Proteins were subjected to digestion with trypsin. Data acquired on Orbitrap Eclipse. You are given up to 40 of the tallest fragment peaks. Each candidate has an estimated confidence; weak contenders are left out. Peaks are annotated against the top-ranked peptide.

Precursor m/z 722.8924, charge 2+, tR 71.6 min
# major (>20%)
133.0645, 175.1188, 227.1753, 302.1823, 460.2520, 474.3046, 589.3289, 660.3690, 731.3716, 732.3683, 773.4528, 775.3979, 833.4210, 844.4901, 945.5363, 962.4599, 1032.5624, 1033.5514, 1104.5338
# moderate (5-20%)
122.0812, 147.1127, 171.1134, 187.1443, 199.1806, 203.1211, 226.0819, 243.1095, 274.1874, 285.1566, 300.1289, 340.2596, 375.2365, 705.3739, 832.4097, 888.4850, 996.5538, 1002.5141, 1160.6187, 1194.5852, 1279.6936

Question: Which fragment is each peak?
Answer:
mz,ion
171.1134,b2
175.1188,y1
243.1095,NQ internal
285.1566,b3
300.1289,GNQ internal
375.2365,y3
474.3046,y4
589.3289,y5
660.3690,y6
773.4528,y7
844.4901,y8
945.5363,y9
1032.5624,y10
1160.6187,y11

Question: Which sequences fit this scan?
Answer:
- LGNQSTALADVSIR	99%